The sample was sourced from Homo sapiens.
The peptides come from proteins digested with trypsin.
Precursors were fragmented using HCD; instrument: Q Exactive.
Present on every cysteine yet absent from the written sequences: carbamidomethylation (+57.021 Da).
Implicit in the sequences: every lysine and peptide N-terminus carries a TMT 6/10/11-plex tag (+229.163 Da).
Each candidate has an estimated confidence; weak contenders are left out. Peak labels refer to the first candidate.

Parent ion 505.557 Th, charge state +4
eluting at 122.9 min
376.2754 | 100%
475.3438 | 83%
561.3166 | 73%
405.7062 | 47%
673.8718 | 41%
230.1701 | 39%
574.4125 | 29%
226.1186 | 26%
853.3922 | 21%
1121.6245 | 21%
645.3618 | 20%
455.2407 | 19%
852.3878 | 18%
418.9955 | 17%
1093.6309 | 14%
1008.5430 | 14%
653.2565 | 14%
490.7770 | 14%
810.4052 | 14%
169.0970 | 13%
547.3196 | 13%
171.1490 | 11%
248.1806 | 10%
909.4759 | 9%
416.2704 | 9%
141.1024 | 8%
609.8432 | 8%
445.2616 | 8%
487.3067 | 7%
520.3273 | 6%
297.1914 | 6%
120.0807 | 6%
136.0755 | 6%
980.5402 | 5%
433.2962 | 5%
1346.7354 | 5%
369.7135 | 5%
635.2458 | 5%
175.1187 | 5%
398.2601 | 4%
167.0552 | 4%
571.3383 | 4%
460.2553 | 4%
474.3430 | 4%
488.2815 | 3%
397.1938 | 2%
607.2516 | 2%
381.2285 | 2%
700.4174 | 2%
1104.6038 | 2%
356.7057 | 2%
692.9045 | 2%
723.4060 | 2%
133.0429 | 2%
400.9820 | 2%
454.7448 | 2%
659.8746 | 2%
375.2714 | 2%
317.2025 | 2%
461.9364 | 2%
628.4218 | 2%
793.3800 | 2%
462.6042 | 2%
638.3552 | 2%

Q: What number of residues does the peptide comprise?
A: Number of residues: 15.

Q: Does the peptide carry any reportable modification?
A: No reportable modification.

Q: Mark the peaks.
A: 376.28 y1 +K, 475.34 y2 +V, 574.41 y3 +V, 638.36 b3 +HRD, 810.41 b5 +GD, 405.71 b5++, 909.48 b6 +V, 455.24 b6++, 1008.54 b7 +V, 1121.62 b8 +L, 561.32 b8++, 609.84 b9++ +P, 645.36 b10++ +A, 1346.74 b11 +G, 673.87 b11++, 723.41 b12++ +V, 793.38 b5-NH3, 397.19 b5-NH3++, 1104.60 b8-NH3, 980.54 a7, 1093.63 a8, 141.10 int PA-CO, 169.10 int PA, 226.12 int PAG, 230.17 intact tag

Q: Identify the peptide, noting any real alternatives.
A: HRDGDVVLPAGVVVK (prob. 99%)

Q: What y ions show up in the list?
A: y1, y2 and y3.